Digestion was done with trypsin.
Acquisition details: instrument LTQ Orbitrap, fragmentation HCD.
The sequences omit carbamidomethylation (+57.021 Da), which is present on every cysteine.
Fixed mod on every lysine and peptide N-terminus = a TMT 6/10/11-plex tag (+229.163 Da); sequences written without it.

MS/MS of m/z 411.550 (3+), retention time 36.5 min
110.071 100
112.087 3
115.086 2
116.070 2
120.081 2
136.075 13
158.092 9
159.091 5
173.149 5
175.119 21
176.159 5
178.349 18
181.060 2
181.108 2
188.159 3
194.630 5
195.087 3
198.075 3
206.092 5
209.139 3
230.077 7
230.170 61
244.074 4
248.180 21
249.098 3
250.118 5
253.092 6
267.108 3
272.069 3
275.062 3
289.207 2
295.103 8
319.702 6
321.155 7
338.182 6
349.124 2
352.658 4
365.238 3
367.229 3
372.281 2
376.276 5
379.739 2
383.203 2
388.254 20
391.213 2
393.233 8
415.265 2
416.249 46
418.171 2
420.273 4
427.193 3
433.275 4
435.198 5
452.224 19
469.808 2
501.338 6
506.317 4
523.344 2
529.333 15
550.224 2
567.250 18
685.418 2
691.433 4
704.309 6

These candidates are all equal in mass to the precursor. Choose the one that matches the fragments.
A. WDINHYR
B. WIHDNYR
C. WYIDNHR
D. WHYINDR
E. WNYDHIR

B fits best. b and y ions matched to peaks: 3 for A, 9 for B, 2 for C, 2 for D and 2 for E.

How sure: 99%
Fragment matches: 110.07 imm(H), 230.17 tag ion, 416.25 b1+, 175.12 y1+, 388.25 a1+, 452.22 y3+, 567.25 y4+, 529.33 b2+, 136.08 imm(Y), 158.09 y1-NH3+, 230.08 int. DN, 321.16 y2-NH3+, 338.18 y2+, 253.09 int. HD, 501.34 a2+, 704.31 y5+, 435.20 y3-NH3+, 159.09 imm(W), 352.66 y5++, 112.09 imm(R-NH3), 550.22 y4-NH3+, 391.21 b4++